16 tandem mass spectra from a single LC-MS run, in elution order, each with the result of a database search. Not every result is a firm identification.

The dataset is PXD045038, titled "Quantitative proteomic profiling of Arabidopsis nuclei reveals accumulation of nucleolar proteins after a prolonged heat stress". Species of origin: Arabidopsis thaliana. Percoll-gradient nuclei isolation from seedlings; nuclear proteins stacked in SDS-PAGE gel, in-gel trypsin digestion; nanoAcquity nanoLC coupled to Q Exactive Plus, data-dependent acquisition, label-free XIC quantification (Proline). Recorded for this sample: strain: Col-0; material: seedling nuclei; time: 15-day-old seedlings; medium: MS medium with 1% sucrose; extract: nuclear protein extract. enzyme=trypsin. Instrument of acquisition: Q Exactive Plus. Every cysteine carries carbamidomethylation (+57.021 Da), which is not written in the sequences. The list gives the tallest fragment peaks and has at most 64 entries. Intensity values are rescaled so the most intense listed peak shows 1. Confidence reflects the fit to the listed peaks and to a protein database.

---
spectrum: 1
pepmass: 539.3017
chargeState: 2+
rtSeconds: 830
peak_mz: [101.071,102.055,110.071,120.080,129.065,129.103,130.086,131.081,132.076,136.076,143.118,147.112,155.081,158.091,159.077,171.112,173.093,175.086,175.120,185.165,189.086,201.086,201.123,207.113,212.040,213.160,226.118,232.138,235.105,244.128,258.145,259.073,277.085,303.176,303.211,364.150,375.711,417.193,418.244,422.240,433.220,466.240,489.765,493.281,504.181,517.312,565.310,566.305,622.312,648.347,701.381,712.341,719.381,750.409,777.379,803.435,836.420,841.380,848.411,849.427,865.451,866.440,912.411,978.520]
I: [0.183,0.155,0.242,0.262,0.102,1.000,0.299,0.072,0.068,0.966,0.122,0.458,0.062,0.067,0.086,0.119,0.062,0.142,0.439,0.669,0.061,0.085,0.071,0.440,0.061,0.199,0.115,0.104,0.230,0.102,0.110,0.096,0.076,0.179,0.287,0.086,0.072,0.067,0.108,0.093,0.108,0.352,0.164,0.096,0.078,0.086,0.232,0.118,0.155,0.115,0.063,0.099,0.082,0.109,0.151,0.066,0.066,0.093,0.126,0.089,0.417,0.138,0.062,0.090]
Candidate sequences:
1. VLDKEAFQK - very high
Monoisotopic mass: 1076.5866 Da; Stretches of unproven order: none
Marked peaks: y1 +K 147.112, y3 +FQ 422.240, y4 +A 493.281, y5 +E 622.312, y6 +K 750.409, y6 2+ 375.711, y7 +D 865.451, y7 2+ 433.220, y8 +L 978.520, y8 2+ 489.765, b2 +VL 213.160, b7 803.435, b8 2+ +Q 466.240, y1-H2O 129.103, y1-NH3 130.086, y2-NH3 258.145, y7-NH3 848.411, a2 185.165, imm(Q) 101.071, imm(E) 102.055, imm(F) 120.080

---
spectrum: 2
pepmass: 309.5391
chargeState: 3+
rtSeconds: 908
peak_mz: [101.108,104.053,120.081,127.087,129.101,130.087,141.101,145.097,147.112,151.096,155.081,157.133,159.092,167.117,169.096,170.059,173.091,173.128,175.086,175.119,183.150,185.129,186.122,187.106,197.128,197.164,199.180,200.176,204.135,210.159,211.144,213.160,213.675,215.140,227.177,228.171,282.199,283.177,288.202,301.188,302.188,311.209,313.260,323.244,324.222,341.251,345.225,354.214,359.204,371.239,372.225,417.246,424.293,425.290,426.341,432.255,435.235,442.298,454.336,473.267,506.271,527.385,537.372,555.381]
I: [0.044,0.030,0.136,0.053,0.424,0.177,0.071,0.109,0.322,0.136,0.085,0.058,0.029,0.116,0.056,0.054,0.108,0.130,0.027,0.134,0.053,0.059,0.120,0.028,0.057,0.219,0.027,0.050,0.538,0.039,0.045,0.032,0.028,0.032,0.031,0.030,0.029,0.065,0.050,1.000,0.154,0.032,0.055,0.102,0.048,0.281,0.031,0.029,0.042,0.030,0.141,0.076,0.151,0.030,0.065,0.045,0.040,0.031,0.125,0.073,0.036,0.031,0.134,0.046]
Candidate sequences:
1. KVIITAPGK - low
2. KVLITAPGK - low
Marked peaks for the leading candidate: y1 +K 147.112, y2 +G 204.135, y3 +P 301.188, y3 2+ 151.096, y4 +A 372.225, y5 +T 473.267, b2 +KV 228.171, b3 +I 341.251, b4 +I 454.336, b5 +T 555.381, y1-H2O 129.101, y1-NH3 130.087, y2-H2O 186.122, y2-NH3 187.106, y3-H2O 283.177, y4-H2O 354.214, b2-H2O 210.159, b2-NH3 211.144, b3-H2O 323.244, b3-NH3 324.222, b5-H2O 537.372, a1 101.108, a2 200.176, a3 313.260, a4 426.341, a5 527.385, internal PG-CO 127.087, internal AP-CO 141.101, internal TA-CO 145.097, internal PG 155.081, internal AP 169.096, internal TA 173.091, internal IT-H2O 197.128, internal II-CO 199.180, internal VI 213.160, internal IT 215.140, internal II 227.177

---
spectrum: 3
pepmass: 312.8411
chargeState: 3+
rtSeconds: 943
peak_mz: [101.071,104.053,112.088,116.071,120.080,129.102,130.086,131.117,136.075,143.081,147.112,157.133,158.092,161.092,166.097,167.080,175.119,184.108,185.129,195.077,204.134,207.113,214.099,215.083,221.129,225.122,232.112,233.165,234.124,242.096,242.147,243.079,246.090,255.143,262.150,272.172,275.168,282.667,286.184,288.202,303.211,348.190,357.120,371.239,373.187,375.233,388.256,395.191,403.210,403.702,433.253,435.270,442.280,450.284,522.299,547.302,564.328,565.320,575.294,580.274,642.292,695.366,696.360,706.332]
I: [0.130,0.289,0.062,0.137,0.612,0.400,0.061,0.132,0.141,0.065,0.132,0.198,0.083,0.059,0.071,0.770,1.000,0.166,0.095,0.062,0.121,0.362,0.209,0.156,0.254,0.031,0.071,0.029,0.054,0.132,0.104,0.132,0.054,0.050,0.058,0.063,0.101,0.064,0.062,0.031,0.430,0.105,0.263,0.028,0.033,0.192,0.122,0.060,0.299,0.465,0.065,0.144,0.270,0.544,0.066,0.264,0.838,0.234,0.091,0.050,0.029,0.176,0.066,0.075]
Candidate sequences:
1. IQMNFKR - very high
Monoisotopic mass: 935.5011 Da; Stretches of unproven order: I1-Q2
Marked peaks: y1 +R 175.119, y2 +K 303.211, y3 +F 450.284, y4 +N 564.328, y4 2+ 282.667, y5 +M 695.366, y5 2+ 348.190, b2 +IQ 242.147, b3 +M 373.187, y1-NH3 158.092, y2-NH3 286.184, y3-NH3 433.253, y4-NH3 547.302, y6-NH3 2+ 403.702, b2-NH3 225.122, internal MN 246.090, imm(Q) 101.071, imm(M) 104.053, imm(R-NH3) 112.088, imm(F) 120.080

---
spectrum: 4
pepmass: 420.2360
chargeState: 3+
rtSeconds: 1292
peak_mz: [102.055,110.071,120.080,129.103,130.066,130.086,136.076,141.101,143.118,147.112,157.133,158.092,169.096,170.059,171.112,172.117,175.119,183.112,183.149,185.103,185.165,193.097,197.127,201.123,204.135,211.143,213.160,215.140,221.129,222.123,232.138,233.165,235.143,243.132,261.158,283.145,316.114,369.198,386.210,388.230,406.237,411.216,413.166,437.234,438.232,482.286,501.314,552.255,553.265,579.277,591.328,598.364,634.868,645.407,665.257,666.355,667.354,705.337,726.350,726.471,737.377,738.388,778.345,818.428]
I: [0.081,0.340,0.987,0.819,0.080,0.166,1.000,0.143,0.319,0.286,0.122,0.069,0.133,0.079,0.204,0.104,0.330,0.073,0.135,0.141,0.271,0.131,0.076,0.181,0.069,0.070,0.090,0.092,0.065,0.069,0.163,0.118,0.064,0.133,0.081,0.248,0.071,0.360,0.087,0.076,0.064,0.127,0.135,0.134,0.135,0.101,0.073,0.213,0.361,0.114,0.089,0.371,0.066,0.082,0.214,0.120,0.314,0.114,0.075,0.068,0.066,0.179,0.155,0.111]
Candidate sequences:
1. VLEVLEDKEGK - high
Monoisotopic mass: 1257.6816 Da; Stretches of unproven order: V1-L2, E3-V4, E6-E9
Marked peaks: y1 +K 147.112, y2 +G 204.135, y6 705.337, y7 +L 818.428, b2 +VL 213.160, y1-H2O 129.103, y1-NH3 130.086, a2 185.165, imm(E) 102.055

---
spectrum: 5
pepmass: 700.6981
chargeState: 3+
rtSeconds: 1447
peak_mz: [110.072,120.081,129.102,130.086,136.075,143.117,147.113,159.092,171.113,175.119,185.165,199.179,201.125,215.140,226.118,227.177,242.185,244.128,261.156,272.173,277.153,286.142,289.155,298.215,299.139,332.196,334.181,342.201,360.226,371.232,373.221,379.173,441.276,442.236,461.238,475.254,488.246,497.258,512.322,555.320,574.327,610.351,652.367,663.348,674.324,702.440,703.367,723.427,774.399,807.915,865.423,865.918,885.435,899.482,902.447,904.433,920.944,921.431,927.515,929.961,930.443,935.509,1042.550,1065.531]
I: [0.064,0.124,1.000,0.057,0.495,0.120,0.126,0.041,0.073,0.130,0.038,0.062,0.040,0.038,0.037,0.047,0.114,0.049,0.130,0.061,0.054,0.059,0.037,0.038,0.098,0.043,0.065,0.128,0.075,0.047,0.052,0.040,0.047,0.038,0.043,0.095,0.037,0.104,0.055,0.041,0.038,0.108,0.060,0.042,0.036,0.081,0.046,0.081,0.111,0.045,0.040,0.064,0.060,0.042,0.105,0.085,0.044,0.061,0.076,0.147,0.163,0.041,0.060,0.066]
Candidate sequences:
1. LKEDSEIDKDGFLINHAR - very high
Monoisotopic mass: 2099.0647 Da; Stretches of unproven order: L1-K2, S5-D8, G11-F12, N15-A17
Marked peaks: y1 +R 175.119, y4 +NHA 497.258, y5 +I 610.351, y6 +L 723.427, y8 +GF 927.515, y9 +D 1042.550, y14 2+ 807.915, y15 2+ +D 865.423, y16 2+ +E 929.961, b2 +LK 242.185, b3 +E 371.232, b8 930.443, y16-H2O 2+ 920.944, y16-NH3 2+ 921.431, a8 902.447, imm(H) 110.072, imm(F) 120.081, y15 2+ isotope 865.918

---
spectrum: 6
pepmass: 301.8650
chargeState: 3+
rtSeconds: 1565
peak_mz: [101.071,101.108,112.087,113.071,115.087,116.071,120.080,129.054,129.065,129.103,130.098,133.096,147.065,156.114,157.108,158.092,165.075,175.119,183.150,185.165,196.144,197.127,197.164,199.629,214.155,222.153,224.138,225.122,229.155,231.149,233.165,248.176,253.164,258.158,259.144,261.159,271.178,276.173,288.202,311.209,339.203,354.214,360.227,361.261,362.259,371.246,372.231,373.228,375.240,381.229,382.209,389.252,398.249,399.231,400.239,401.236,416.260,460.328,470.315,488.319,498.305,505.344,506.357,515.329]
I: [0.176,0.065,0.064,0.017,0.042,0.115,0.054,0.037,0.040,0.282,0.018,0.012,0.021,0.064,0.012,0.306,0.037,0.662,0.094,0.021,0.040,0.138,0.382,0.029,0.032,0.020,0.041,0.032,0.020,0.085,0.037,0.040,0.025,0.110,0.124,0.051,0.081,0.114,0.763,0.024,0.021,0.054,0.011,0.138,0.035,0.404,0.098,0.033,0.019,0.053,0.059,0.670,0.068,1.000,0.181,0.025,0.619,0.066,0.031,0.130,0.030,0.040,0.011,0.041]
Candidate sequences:
1. KFLVQLR - very high
Monoisotopic mass: 902.5702 Da; Protein's organism: Arabidopsis thaliana; Stretches of unproven order: K1-F2
Marked peaks: y1 +R 175.119, y2 +L 288.202, y3 +Q 416.260, y4 +V 515.329, b2 +KF 276.173, b3 +L 389.252, b4 +V 488.319, y1-H2O 157.108, y1-NH3 158.092, y2-NH3 271.178, y3-H2O 398.249, y3-NH3 399.231, y4-NH3 498.305, b2-H2O 258.158, b2-NH3 259.144, b3-H2O 371.246, b3-NH3 372.231, b4-H2O 470.315, a1 101.108, a2 248.176, a3 361.261, a4 460.328, internal FL-CO 233.165, internal FL 261.159, internal FLV 360.227, imm(Q) 101.071, imm(R-NH3) 112.087, imm(F) 120.080

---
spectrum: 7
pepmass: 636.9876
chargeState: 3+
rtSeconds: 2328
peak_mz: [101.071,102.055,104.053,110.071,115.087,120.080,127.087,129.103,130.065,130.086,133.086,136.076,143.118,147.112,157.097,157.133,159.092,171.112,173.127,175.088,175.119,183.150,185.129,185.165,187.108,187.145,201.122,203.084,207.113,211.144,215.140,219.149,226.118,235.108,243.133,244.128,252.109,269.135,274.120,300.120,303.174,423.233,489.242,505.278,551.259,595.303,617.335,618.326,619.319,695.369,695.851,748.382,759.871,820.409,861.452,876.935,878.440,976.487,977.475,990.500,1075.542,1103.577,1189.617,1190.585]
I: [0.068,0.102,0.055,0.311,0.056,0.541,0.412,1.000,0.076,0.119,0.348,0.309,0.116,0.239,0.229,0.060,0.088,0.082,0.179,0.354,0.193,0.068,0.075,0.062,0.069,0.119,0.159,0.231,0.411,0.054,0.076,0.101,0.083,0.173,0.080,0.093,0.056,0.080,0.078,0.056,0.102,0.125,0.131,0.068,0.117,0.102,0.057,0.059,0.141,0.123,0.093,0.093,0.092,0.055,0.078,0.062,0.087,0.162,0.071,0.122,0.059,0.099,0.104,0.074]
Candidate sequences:
1. GVSFETVNVDLMKGEQR - very high
Monoisotopic mass: 1907.9411 Da; Stretches of unproven order: G1-V2, T6-V7, G14-E15
Marked peaks: y1 +R 175.119, y2 +Q 303.174, y4 +GE 489.242, y5 +K 617.335, y6 +M 748.382, y7 +L 861.452, y8 +D 976.487, y9 +V 1075.542, y10 +N 1189.617, y10 2+ 595.303, y12 2+ +TV 695.369, y13 2+ +E 759.871, y15 2+ +SF 876.935, b2 +GV 157.097, b3 +S 244.128, b3-H2O 226.118, a2 129.103, imm(Q) 101.071, imm(E) 102.055, imm(M) 104.053, imm(F) 120.080

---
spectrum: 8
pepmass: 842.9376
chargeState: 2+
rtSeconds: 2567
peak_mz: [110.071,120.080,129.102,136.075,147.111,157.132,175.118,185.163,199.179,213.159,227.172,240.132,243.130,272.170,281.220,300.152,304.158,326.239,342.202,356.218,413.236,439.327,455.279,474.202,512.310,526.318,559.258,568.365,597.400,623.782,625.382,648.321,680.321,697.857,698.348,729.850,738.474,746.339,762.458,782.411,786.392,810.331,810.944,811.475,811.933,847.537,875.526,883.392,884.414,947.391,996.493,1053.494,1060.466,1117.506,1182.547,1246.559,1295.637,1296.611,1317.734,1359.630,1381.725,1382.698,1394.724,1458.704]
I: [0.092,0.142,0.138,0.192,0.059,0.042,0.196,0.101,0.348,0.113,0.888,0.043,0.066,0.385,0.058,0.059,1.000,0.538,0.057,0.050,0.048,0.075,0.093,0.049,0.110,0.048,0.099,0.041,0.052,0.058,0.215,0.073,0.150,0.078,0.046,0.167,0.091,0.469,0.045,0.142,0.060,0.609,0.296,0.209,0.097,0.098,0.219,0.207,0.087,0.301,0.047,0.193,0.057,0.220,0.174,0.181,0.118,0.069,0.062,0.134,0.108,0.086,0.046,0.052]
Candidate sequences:
1. ILVIEGLHPM(ox)FDER - very high
Monoisotopic mass: 1683.8654 Da; Protein's organism: Arabidopsis thaliana; Stretches of unproven order: P9-D12
Marked peaks: y1 +R 175.118, y2 +E 304.158, y6 810.331, y7 +H 947.391, y7 2+ 474.202, y8 +L 1060.466, y9 +G 1117.506, y9 2+ 559.258, y10 +E 1246.559, y10 2+ 623.782, y11 +I 1359.630, y11 2+ 680.321, y12 +V 1458.704, y12 2+ 729.850, y13 2+ +L 786.392, b2 +IL 227.172, b3 +V 326.239, b4 +I 439.327, b5 +E 568.365, b6 +G 625.382, b7 +L 738.474, b8 +H 875.526, b12 1381.725, y6-CH4SO 746.339, y10-CH4SO 1182.547, y11-CH4SO 1295.637, y11-CH4SO 2+ 648.321, y12-CH4SO 2+ 697.857, a2 199.179, a8 847.537, internal LV-CO 185.163, internal LV 213.159, internal IE 243.130, internal IEG 300.152, internal VIE 342.202, internal IEGL 413.236, imm(H) 110.071, imm(F) 120.080

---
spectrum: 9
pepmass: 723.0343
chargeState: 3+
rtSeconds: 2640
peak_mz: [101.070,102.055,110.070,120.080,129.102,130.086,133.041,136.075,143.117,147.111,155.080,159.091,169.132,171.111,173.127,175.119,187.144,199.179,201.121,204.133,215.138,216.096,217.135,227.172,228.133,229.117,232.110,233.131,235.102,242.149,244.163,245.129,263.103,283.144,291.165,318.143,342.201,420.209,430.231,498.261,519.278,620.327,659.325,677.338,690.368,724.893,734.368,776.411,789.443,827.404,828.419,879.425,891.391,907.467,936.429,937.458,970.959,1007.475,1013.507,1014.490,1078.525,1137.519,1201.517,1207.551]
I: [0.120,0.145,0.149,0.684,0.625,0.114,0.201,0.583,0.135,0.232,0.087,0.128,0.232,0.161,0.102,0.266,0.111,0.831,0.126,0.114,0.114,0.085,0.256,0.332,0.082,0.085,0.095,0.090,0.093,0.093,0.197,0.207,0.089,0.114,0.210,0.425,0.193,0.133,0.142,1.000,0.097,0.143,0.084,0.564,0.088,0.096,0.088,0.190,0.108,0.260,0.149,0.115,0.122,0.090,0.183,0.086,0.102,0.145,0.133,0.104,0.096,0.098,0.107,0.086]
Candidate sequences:
1. LLDFTEKLEAACVGTVESGK - very high
Monoisotopic mass: 2166.0878 Da; Stretches of unproven order: F4-L8
Marked peaks: y1 +K 147.111, y2 +G 204.133, y3 +S 291.165, y4 +E 420.209, y5 +V 519.278, y6 +T 620.327, y7 +G 677.338, y8 +V 776.411, y9 +C 936.429, y10 +A 1007.475, y11 +A 1078.525, y12 +E 1207.551, y18 2+ 970.959, b2 +LL 227.172, b3 +D 342.201, y1-H2O 129.102, y1-NH3 130.086, y7-H2O 659.325, a2 199.179, imm(E) 102.055, imm(F) 120.080, imm(C(cam)) 133.041

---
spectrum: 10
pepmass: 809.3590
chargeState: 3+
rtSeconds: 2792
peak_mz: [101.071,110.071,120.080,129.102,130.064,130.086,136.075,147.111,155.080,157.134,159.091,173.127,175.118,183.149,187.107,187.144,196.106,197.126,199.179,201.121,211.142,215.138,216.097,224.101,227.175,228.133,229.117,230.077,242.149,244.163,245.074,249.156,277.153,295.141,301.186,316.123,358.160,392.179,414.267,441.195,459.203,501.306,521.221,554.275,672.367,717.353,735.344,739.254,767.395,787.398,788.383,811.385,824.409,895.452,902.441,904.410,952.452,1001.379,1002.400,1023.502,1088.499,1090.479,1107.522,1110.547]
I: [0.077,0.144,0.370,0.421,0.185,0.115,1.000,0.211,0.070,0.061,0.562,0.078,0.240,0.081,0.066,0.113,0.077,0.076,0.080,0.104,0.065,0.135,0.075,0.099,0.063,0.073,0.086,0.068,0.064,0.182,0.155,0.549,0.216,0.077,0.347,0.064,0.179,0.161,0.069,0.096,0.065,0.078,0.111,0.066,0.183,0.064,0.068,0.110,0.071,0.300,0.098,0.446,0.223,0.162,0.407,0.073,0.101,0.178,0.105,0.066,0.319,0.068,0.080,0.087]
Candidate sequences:
1. YLDELTLNDNM(ox)WDDGNSLGPK - high
Monoisotopic mass: 2425.0744 Da; Stretches of unproven order: Y1-L2, L5-T6, L7-M11, W12-D13, G15-N16
Marked peaks: y1 +K 147.111, y2 +P 244.163, y3 +G 301.186, y4 +L 414.267, y5 +S 501.306, y7 +GN 672.367, y8 +D 787.398, y10 +WD 1088.499, b2 +YL 277.153, b3 +D 392.179, b4 +E 521.221, b6 +LT 735.344, y1-H2O 129.102, y1-NH3 130.086, y5-H2O 2+ 242.149, b6-H2O 717.353, a2 249.156, internal GP 155.080, internal SL-CO 173.127, internal LT-CO 187.144, internal LT-H2O 197.126, internal SL 201.121, internal LT 215.138, internal LN 228.133, internal LD 229.117, internal ND 230.077, internal DE 245.074, internal LDE 358.160, internal DELT 459.203, imm(Y) 136.075, imm(W) 159.091

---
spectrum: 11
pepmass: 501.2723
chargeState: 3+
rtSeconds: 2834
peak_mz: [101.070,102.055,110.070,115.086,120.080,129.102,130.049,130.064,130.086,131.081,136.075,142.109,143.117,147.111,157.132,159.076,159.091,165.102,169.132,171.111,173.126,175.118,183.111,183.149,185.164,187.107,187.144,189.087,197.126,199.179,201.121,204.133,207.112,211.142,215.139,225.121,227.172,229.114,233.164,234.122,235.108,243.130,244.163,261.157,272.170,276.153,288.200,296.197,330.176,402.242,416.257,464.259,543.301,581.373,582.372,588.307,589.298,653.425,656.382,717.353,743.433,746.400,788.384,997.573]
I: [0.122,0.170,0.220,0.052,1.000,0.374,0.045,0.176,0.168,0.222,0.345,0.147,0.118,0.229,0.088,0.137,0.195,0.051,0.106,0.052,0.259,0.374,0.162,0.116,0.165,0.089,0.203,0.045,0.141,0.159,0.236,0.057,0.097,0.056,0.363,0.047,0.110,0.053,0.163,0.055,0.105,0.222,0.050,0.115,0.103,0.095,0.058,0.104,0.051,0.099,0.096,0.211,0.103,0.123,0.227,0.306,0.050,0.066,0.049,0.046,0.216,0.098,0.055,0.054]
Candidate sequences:
1. PVVFSLAAEGEAGVR - high
Monoisotopic mass: 1500.7936 Da; Stretches of unproven order: P1-V2, F4-A7, G10-E11, A12-V14
Marked peaks: y1 +R 175.118, y4 +AGV 402.242, y6 +GE 588.307, y7 +E 717.353, y8 +A 788.384, b2 +PV 197.126, b3 +V 296.197, a2 169.132, imm(E) 102.055, imm(F) 120.080

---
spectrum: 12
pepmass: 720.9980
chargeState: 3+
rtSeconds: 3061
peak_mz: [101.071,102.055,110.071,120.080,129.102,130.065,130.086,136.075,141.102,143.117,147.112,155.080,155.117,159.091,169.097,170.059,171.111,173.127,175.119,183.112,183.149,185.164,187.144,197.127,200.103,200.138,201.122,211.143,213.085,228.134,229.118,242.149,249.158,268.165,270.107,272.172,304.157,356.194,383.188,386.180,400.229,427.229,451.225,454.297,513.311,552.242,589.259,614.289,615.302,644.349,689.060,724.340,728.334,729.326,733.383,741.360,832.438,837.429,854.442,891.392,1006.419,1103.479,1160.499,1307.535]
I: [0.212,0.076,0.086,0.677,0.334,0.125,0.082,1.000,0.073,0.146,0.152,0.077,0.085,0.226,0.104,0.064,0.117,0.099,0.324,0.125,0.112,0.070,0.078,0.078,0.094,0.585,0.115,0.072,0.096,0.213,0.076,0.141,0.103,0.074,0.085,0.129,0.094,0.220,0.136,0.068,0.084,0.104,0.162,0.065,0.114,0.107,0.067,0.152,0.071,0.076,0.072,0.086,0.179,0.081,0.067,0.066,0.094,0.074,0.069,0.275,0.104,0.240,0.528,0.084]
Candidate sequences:
1. NLQAWAGLM(ox)GPDYNYFER - very high
Monoisotopic mass: 2159.9735 Da; Protein's organism: Arabidopsis thaliana; Stretches of unproven order: N1-L2, W5-G7
Marked peaks: y1 +R 175.119, y2 +E 304.157, y3 +F 451.225, y4 +Y 614.289, y5 +N 728.334, y6 +Y 891.392, y7 +D 1006.419, y8 +P 1103.479, y8 2+ 552.242, y9 +G 1160.499, y10 +M(ox) 1307.535, b2 +NL 228.134, b3 +Q 356.194, b4 +A 427.229, b7 +WAG 741.360, b8 +L 854.442, b7-NH3 724.340, b8-NH3 837.429, a2 200.138, internal GL-CO 143.117, internal GP 155.080, internal GL 171.111, internal QA 200.103, internal PD 213.085, internal LQ 242.149, internal GPD 270.107, internal QAW 386.180, imm(Q) 101.071, imm(E) 102.055, imm(F) 120.080, imm(Y) 136.075, imm(W) 159.091

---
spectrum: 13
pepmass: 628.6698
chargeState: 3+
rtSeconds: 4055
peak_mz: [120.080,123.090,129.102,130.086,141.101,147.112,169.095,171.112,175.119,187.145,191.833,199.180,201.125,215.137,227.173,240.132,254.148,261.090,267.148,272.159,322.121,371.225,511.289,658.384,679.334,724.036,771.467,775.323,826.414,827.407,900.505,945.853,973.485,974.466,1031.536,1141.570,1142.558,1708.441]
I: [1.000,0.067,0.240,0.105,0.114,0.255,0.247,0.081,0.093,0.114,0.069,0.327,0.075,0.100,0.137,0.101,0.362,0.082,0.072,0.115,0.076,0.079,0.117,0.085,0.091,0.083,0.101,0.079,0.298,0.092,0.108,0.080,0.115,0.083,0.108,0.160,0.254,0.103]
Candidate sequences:
1. GTIASVITPAFFNSIMSK - high
Monoisotopic mass: 1882.9863 Da; Stretches of unproven order: G1-I3, A4-T8, P9-A10, N13-S17
Marked peaks: y1 +K 147.112, y6 679.334, y7 +F 826.414, y8 +F 973.485, y10 +PA 1141.570, b3 +GTI 272.159, y1-H2O 129.102, y1-NH3 130.086, b3-H2O 254.148, b6-H2O 511.289, internal PA-CO 141.101, internal PA 169.095, internal TI-CO 187.145, internal SI 201.125, internal TI 215.137, internal IASV 371.225, imm(F) 120.080

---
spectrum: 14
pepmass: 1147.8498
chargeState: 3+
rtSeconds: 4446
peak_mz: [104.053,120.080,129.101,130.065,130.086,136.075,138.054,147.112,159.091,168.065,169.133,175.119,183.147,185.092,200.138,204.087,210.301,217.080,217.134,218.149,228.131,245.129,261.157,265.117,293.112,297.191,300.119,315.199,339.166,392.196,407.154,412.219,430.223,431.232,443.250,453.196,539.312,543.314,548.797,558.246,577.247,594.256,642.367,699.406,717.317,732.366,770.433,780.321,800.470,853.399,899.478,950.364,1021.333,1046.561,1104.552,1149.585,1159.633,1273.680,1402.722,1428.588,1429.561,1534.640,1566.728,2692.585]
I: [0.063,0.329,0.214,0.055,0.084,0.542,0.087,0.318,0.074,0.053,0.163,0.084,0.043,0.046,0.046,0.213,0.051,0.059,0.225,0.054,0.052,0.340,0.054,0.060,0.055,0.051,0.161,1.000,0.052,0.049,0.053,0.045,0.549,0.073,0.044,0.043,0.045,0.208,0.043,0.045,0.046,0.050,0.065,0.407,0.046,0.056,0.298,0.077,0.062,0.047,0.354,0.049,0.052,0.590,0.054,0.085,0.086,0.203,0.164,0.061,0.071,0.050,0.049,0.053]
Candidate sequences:
1. IMFSDWENGYNAMTDTYENLFEAGVIDPAK - very high
Monoisotopic mass: 3440.5217 Da; Stretches of unproven order: I1-M2, S4-D5, E7-A12, M13-Y17
Marked peaks: y1 +K 147.112, y2 +A 218.149, y3 +P 315.199, y4 +D 430.223, y5 +I 543.314, y6 +V 642.367, y7 +G 699.406, y8 +A 770.433, y9 +E 899.478, y10 +F 1046.561, y11 +L 1159.633, y12 +N 1273.680, y13 +E 1402.722, b2 +IM 245.129, b3 +F 392.196, b5 +SD 594.256, b6 +W 780.321, b12 1428.588, y1-H2O 129.101, y1-NH3 130.086, y2-H2O 200.138, y3-H2O 297.191, y4-H2O 412.219, a2 217.134, internal TD 217.080, internal LF 261.157, internal TY 265.117, internal YE 293.112, internal YEN 407.154, imm(M) 104.053, imm(F) 120.080, imm(Y) 136.075, imm(W) 159.091

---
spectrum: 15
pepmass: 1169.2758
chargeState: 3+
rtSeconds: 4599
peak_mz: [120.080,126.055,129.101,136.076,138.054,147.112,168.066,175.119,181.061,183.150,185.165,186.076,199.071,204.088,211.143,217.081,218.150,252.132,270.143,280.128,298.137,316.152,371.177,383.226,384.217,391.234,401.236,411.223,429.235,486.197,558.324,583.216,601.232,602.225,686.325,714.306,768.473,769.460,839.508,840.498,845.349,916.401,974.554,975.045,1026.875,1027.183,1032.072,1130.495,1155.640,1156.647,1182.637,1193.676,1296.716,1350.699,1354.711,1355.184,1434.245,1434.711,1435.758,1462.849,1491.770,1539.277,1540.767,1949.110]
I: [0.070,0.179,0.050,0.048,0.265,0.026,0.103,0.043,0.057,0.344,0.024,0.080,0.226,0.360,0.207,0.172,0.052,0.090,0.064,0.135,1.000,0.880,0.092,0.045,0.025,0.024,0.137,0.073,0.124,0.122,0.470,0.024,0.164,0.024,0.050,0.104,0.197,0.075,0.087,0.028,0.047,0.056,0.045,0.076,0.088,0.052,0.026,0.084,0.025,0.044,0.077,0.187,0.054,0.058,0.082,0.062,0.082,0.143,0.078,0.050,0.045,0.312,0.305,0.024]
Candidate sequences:
1. ESVLPICDDIMAVDWIADRIPGTVAPLPGSVAK - high
Monoisotopic mass: 3504.7997 Da; Stretches of unproven order: E1-S2, P5-I6, C7-D8, D9-I10, M11-V13, W15-D18, R19-I20, P21-V24, P26-L27, P28-V31
Marked peaks: y1 +K 147.112, y2 +A 218.150, y6 558.324, y8 +PL 768.473, y9 +A 839.508, y13 1193.676, y15 +RI 1462.849, y19 2+ 974.554, y20 2+ +D 1032.072, y23 2+ +MAV 1182.637, y25 2+ +DI 1296.716, y27 2+ +CD 1434.245, y29 2+ +PI 1539.277, b2 +ES 217.081, b3 +V 316.152, b4 +L 429.235, y1-H2O 129.101, b2-H2O 199.071, b3-H2O 298.137, b4-H2O 411.223, a4 401.236, internal LP-CO 183.150, internal LP 211.143, internal PIC 371.177, internal PICDD 601.232

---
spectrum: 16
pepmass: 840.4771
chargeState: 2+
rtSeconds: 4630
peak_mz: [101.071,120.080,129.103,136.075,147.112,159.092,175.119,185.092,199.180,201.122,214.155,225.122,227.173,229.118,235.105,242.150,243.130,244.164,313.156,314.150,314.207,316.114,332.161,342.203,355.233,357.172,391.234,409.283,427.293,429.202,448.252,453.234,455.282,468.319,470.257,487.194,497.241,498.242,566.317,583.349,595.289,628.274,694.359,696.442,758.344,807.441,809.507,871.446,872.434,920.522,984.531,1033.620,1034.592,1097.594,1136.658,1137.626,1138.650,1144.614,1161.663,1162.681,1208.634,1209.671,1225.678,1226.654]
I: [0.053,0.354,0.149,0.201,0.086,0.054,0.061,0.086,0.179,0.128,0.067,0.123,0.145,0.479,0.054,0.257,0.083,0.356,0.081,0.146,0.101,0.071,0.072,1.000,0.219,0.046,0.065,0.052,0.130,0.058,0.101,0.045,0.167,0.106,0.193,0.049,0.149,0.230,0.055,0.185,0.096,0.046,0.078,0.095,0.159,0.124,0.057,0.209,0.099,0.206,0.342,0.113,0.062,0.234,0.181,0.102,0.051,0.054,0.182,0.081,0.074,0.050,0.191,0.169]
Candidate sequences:
1. IDLIQIIIYM(ox)GFPK - very high
Monoisotopic mass: 1678.9368 Da; Protein's organism: Arabidopsis thaliana; Stretches of unproven order: I1-D2
Marked peaks: y1 +K 147.112, y2 +P 244.164, y3 +F 391.234, y4 +G 448.252, y5 +M(ox) 595.289, y6 +Y 758.344, y7 +I 871.446, y8 +I 984.531, y9 +I 1097.594, y10 +Q 1225.678, b2 +ID 229.118, b3 +L 342.203, b4 +I 455.282, b5 +Q 583.349, b6 +I 696.442, b7 +I 809.507, y1-H2O 129.103, y6-CH4SO 694.359, y7-CH4SO 807.441, y8-CH4SO 920.522, y10-CH4SO 1161.663, y10-NH3 1208.634, b5-NH3 566.317, a2 201.122, a3 314.207, a4 427.293, internal LI-CO 199.180, internal IQ-CO 214.155, internal LI 227.173, internal IQ 242.150, internal LIQ 355.233, internal LIQI 468.319, internal DLIQ 470.257, imm(Q) 101.071, imm(F) 120.080, imm(Y) 136.075